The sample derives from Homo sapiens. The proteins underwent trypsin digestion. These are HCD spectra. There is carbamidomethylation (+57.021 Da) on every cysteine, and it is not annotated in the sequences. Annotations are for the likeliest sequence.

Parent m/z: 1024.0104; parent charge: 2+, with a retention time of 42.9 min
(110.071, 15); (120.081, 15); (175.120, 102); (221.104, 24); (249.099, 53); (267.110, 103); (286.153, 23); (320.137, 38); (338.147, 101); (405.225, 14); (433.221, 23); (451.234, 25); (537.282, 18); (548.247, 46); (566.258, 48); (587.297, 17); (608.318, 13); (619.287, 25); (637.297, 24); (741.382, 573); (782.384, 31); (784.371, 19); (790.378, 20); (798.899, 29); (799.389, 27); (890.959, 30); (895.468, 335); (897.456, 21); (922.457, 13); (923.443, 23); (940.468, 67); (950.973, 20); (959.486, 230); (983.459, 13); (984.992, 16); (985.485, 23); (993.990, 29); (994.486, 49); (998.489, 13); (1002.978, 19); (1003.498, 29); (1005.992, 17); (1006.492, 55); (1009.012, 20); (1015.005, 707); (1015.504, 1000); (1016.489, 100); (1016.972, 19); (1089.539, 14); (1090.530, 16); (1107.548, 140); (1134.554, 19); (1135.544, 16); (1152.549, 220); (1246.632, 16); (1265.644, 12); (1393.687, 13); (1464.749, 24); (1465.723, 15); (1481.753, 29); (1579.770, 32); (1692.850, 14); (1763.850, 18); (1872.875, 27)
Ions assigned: 175.12 = y1 +R, 537.28 = y4 +SFQ, 608.32 = y5 +A, 782.38 = y7 +SS, 895.47 = y8 +L, 1107.55 = y10 +PD, 1481.75 = y13 +AFR, 741.38 = y13++, 798.90 = y14++ +D, 890.96 = y16++ +AI, 959.49 = y17++ +H, 267.11 = b2 +EH, 338.15 = b3 +A, 451.23 = b4 +I, 566.26 = b5 +D, 637.30 = b6 +A, 784.37 = b7 +F, 940.47 = b8 +R, 1152.55 = b10 +PD, 1265.64 = b11 +L, 799.39 = b15++, 286.15 = y2-NH3, 1089.54 = y10-H2O, 1090.53 = y10-NH3, 1246.63 = y11-NH3, 1393.69 = y12-NH3, 1692.85 = y15-NH3, 950.97 = y17-NH3++, 249.10 = b2-H2O, 320.14 = b3-H2O, 433.22 = b4-H2O, 548.25 = b5-H2O, 619.29 = b6-H2O, 922.46 = b8-H2O, 923.44 = b8-NH3, 1579.77 = b15-H2O, 790.38 = b15-H2O++, 1015.01 = precursor-H2O++, 1015.50 = precursor-NH3++, 110.07 = immonium H, 120.08 = immonium F
First choice: EHAIDAFRPDLSSASFQR
How sure: very high
Other contenders: none close
PTMs: none
Formula: C89H135N27O29
Monoisotopic mass: 2045.9919 Da
Mass error: +7.0 ppm
Matched intensity: 88%
Source protein: TNF receptor-associated factor 1 (TRAF1, Q13077)
Taxon: Homo sapiens
Residues the ladder does not order: P9-D10, F16-Q17